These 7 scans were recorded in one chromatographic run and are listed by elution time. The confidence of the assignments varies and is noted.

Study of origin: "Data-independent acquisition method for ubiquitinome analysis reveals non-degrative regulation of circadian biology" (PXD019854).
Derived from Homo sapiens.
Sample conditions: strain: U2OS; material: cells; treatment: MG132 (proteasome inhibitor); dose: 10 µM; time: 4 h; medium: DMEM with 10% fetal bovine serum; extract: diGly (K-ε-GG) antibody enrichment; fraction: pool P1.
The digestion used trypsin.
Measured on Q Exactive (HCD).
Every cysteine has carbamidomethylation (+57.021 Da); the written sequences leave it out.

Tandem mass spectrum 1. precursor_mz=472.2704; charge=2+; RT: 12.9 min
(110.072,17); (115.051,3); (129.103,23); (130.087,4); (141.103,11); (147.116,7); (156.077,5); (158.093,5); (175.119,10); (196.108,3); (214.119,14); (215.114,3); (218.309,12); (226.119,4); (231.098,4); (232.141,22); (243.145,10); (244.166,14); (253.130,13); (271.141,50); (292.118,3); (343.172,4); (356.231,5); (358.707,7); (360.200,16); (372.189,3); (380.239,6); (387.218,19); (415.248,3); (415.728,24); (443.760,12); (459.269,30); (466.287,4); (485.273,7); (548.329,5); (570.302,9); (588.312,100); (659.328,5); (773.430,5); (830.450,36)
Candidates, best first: {"KVQEVQGR": "85%", "other": "15%"}
Mods: none
Labelled peaks: 175.119 (y1); 232.141 (y2); 360.200 (y3); 459.269 (y4); 588.312 (y5); 356.231 (b3); 485.273 (b4); 158.093 (y1-NH3); 215.114 (y2-NH3); 343.172 (y3-NH3); 570.302 (y5-H2O)

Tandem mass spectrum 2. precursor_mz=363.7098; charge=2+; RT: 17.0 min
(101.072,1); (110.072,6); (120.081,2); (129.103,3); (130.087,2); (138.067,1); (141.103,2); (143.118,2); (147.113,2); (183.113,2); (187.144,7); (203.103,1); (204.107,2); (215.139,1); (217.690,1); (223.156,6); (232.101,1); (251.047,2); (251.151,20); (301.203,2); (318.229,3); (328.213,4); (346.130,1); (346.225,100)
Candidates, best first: unknown

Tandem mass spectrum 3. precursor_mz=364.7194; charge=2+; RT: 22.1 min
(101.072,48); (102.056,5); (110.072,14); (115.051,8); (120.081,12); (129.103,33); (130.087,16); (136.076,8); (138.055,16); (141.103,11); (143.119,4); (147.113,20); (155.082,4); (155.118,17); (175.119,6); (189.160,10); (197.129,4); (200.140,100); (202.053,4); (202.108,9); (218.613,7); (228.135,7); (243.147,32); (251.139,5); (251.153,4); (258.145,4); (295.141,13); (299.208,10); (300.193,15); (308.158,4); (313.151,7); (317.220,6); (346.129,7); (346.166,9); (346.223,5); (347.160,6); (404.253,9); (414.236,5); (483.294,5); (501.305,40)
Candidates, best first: {"VQPSLGK": "50%", "other": "50%"}
Labelled peaks: 147.113 (y1); 317.220 (y3); 404.253 (y4); 501.305 (y5); 251.153 (y5²⁺); 228.135 (b2); 129.103 (y1-H2O); 130.087 (y1-NH3); 299.208 (y3-H2O); 300.193 (y3-NH3); 483.294 (y5-H2O); 308.158 (b3-NH3); 200.140 (a2); 258.145 (internal-SLG); 295.141 (internal-QPS-H2O); 313.151 (internal-QPS); 101.072 (Q immonium)

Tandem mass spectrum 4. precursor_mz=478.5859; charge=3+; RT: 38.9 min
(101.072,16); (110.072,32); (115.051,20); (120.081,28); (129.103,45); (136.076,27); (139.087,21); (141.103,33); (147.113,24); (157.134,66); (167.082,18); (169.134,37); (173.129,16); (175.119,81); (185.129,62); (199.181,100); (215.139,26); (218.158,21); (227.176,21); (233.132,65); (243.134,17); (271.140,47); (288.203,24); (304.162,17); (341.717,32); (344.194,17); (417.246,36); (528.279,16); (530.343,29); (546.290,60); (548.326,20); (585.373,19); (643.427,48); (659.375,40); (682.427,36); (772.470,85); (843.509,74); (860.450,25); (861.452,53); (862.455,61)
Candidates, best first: {"M[Oxidation]ISGQK[GG]LEIER": "95%"}
Mods: oxidation on M1 and a diglycine remnant of ubiquitin on K6
Labelled peaks: 175.119 (y1); 304.162 (y2); 417.246 (y3); 546.290 (y4); 659.375 (y5); 528.279 (y4-H2O); 233.132 (a2); 101.072 (Q immonium)

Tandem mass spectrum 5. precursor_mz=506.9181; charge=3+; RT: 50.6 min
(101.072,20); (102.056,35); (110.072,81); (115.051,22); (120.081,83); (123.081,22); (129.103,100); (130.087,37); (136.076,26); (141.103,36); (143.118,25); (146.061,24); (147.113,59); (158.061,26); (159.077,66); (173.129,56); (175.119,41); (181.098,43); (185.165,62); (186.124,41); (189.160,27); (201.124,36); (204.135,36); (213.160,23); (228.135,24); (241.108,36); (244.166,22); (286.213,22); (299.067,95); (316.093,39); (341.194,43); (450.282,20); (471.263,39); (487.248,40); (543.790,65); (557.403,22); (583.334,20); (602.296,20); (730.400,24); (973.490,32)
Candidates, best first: unidentified

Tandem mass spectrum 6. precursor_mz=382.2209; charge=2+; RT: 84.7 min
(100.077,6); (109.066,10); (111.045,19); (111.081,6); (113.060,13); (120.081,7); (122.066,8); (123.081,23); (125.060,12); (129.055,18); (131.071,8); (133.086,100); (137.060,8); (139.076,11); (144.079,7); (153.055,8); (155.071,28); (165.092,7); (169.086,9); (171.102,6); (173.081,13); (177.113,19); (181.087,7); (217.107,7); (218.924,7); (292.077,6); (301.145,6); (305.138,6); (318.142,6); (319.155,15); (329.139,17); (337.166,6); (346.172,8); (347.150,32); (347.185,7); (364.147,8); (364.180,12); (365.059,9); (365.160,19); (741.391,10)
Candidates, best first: not identified

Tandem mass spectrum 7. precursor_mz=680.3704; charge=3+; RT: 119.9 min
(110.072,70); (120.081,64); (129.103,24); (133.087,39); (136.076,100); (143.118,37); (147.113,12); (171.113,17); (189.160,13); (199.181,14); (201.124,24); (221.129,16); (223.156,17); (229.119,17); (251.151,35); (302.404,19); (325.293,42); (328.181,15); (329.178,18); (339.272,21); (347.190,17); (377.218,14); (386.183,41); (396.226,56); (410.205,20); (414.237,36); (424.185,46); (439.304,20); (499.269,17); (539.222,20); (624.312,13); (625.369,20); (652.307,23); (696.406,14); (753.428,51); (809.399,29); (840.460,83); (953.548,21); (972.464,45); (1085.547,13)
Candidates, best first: no confident match